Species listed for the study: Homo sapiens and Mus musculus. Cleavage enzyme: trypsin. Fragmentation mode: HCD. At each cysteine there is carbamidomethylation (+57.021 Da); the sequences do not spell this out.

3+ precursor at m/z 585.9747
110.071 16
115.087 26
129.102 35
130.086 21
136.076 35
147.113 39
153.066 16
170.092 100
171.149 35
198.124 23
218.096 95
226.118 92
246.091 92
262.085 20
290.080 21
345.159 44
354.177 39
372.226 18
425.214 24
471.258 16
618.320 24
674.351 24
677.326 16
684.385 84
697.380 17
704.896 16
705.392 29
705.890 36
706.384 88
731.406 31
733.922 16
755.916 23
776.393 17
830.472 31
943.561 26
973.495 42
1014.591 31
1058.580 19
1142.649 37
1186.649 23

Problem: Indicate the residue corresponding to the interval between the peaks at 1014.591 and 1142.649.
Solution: The observed gap, 128.058, agrees with the residue mass of glutamine (Q), 128.059.

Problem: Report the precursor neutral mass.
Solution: 1754.902 Da = 3 × (m/z − 1.00728).

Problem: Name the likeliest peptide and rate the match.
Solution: [+27.9949]-NM[+15.9949]VPQQALVIREGEK
Match confidence: strong, 90%

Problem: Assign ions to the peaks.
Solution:
129.102: y(1)-H2O
130.086: y(1)-NH3
147.113: y(1)
262.085: a(2)
290.080: b(2)
354.177: internal PQQ
425.214: internal PQQA
618.320: y(5)
684.385: y(12)++
731.406: y(6)
733.922: y(13)++
830.472: y(7)
943.561: y(8)
1014.591: y(9)
1142.649: y(10)